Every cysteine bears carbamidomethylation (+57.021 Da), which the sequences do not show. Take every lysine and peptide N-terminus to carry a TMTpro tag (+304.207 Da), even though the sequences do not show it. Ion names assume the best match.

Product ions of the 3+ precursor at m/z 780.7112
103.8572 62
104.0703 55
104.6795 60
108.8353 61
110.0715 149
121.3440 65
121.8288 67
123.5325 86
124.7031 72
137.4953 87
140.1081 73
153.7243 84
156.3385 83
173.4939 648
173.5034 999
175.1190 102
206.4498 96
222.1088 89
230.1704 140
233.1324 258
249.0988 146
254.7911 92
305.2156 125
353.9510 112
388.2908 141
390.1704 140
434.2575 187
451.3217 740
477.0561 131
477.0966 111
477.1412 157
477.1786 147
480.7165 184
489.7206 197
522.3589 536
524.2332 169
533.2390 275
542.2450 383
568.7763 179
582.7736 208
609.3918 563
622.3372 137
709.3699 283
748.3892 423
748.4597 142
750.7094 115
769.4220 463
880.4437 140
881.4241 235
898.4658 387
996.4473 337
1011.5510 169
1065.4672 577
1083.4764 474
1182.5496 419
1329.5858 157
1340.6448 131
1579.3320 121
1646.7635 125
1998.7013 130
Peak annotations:
- 451.3217: y1
- 1065.4672: b8-H2O
- 609.3918: y3
- 522.3589: y2
- 1083.4764: b8
- 769.4220: y4
- 748.3892: b5-H2O
- 1182.5496: b9
- 898.4658: y5
- 996.4473: b7
- 709.3699: b4
- 881.4241: b6
- 434.2575: b1
- 1011.5510: y6
- 1329.5858: b10
- 390.1704: internal M[Oxidation]IE
- 622.3372: b3
- 305.2156: tag ion
Best candidate: ESTSGDDSVM[Oxidation]IECSAK
Assignment confidence: high, 99%
Elemental formula: C82[13C]14H160N20[15N]4O38S2 | Calculated mass: 2339.1118 Da | Mass error: -0.0 ppm | Matched intensity: 48% | Residues the ladder does not order: S2-T3, G5-D6

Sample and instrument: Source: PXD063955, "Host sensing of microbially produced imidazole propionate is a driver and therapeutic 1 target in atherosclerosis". Derived from Mus musculus. Enzyme: trypsin. The mass spectrometer used was Orbitrap Fusion, with HCD as the fragmentation method.